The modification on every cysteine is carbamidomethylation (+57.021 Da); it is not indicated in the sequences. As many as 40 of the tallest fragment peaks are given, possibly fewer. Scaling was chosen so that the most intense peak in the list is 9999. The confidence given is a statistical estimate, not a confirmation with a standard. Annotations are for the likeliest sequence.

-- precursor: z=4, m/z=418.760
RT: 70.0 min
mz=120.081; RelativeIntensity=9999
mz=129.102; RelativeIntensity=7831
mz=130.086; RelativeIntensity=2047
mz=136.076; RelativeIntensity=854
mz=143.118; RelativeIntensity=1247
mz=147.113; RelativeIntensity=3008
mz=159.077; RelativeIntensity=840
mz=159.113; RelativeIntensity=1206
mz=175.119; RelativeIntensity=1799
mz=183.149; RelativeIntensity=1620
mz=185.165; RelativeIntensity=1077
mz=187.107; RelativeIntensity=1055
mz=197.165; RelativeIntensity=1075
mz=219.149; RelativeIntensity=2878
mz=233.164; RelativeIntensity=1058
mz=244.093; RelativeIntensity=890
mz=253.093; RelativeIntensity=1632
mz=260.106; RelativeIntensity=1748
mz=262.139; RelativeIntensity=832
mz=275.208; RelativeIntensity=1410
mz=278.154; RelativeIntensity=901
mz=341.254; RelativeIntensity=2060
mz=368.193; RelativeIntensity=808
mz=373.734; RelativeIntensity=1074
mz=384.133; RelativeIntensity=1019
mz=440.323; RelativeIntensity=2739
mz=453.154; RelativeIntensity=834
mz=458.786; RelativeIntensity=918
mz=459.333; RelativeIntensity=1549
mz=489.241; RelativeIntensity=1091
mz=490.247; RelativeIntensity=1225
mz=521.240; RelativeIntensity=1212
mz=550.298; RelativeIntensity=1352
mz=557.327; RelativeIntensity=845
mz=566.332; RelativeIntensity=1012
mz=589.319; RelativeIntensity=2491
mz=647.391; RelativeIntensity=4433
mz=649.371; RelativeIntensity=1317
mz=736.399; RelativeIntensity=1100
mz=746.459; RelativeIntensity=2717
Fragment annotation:
m/z 129.102: y1-H2O
m/z 130.086: y1-NH3
m/z 147.113: y1
m/z 260.106: GMA internal
m/z 275.208: y2
m/z 341.254: b3
m/z 373.734: y7^2+
m/z 440.323: b4
m/z 458.786: y9^2+
m/z 459.333: y4
m/z 557.327: y12-H2O^2+
m/z 566.332: y12^2+
m/z 647.391: y6
m/z 746.459: y7
Top candidate: KVLVTGGTGLVGMALKK
Probability correct: 99%
Other possibilities: nothing close
PTMs: none; Chemical formula: C75H138N20O20S; Theoretical neutral mass: 1671.0117 Da; Share of listed intensity explained: 45%; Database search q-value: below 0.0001; Residues the ladder does not order: K1-L3, G6-T8, G9-L10, G12-M13, A14-L15

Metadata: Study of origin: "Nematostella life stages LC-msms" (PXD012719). The sample analysed here came from Nematostella vectensis. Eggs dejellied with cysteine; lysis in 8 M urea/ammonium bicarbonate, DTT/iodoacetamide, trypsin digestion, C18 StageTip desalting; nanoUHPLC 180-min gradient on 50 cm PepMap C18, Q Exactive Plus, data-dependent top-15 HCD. Peptides were generated by digestion with trypsin. Fragmentation by HCD.